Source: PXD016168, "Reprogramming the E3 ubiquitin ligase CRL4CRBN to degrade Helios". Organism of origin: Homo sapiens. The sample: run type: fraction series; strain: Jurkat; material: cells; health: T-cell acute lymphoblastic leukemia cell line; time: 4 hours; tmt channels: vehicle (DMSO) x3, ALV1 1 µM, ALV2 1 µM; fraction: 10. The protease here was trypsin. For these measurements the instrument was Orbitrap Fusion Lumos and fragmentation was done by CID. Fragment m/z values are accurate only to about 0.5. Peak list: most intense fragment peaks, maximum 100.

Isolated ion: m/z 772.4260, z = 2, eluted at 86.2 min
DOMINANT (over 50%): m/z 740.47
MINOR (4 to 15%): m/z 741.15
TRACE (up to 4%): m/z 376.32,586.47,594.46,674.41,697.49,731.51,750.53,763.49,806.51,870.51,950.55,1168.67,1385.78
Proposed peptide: [+229.1629]-TTLEM[+15.9949]EFAK[+229.1629]
Confidence: 90%
Modifications: a TMT 6/10/11-plex tag on the N-terminus, oxidation on M5 and a TMT 6/10/11-plex tag on K9; Formula: C63[13C]8H116N12[15N]2O21S; Theoretical neutral mass: 1542.8369 Da; Precursor mass error: +0.3 ppm; Cleavages seen: 3 of 8; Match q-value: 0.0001; Measured neutral mass: 1542.837 Da; Stretches of unproven order: T1-E4, M5-E6, F7-A8
Peak labels:
| m/z | ion |
|---|---|
| 376.32 | y1 |
| 594.46 | y3 |
| 674.41 | b4 |
| 763.49 | parent-H2O²⁺ |
| 870.51 | y5 |
| 950.55 | b6 |
| 1168.67 | b8 |